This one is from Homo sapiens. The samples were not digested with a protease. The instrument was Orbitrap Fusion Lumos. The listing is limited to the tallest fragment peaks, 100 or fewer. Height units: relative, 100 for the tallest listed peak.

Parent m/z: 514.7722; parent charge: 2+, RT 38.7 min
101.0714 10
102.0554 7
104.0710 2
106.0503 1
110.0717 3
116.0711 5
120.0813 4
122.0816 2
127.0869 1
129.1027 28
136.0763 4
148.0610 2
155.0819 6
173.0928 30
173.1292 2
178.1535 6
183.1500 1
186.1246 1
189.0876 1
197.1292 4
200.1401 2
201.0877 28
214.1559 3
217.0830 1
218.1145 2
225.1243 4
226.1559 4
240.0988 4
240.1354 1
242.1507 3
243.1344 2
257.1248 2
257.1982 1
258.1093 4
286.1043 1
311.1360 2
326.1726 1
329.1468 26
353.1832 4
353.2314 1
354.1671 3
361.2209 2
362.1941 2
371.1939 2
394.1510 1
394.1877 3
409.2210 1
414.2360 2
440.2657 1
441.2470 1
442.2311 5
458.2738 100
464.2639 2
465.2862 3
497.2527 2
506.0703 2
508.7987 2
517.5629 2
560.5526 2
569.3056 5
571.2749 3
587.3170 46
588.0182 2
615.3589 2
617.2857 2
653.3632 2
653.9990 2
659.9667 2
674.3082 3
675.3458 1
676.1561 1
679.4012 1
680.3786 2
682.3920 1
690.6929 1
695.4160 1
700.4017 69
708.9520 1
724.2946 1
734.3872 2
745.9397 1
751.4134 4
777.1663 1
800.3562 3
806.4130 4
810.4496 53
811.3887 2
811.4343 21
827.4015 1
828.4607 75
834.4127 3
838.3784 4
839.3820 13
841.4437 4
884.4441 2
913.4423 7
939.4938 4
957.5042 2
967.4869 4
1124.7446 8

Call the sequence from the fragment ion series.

The precursor, m/z 514.7722 with charge state 2+, has neutral mass 1027.530 Da.

Stepping through the y ions from the C-terminus, beginning from water plus a proton (19.018):
y1 106.0503: +87.0325 = S
y3 361.2209: +255.1706 = possibly R + V (order not shown)
y4 458.2738: +97.0529 = P
y5 587.3170: +129.0432 = E
y6 700.4017: +113.0847 = L/I
y7 828.4607: +128.0590 = Q
y8 957.5042: +129.0435 = E
What is left from the last y ion to MH+: 71.03 = A

The b series goes from the N-terminus, and its starting value is a proton (1.007):
b2 201.0877: +200.0804 = possibly A + E, or C + P (order not shown)
b3 329.1468: +128.0591 = Q
b4 442.2311: +113.0843 = L/I
b5 571.2749: +129.0438 = E

Together the steps give AEQLEP<gap 255.1706>S, with each open stretch written as its mass. L stands for leucine or isoleucine, which have the same mass.

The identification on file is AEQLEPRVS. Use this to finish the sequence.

- RV: calculated 255.170, observed 255.1706
The whole peptide comes to 1027.530 Da, against 1027.530 measured.

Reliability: 0.99
Fragment assignments:
* 101.0714 = immonium Q
* 102.0554 = immonium E
* 106.0503 = y1
* 173.0928 = a2
* 201.0877 = b2
* 214.1559 = internal QL-CO
* 225.1243 = internal LE-H2O
* 240.0988 = internal EQ-H2O
* 242.1507 = internal QL
* 243.1344 = internal LE
* 258.1093 = internal EQ
* 311.1360 = b3-H2O
* 329.1468 = b3
* 353.1832 = internal EQL-H2O
* 353.2314 = internal PRV
* 361.2209 = y3
* 371.1939 = internal EQL
* 414.2360 = a4
* 440.2657 = y4-H2O
* 441.2470 = y4-NH3
* 442.2311 = b4
* 458.2738 = y4
* 569.3056 = y5-H2O
* 571.2749 = b5
* 587.3170 = y5
* 682.3920 = y6-H2O
* 700.4017 = y6
* 806.4130 = b7-H2O
* 810.4496 = y7-H2O
* 811.4343 = y7-NH3
* 828.4607 = y7
* 939.4938 = y8-H2O
* 957.5042 = y8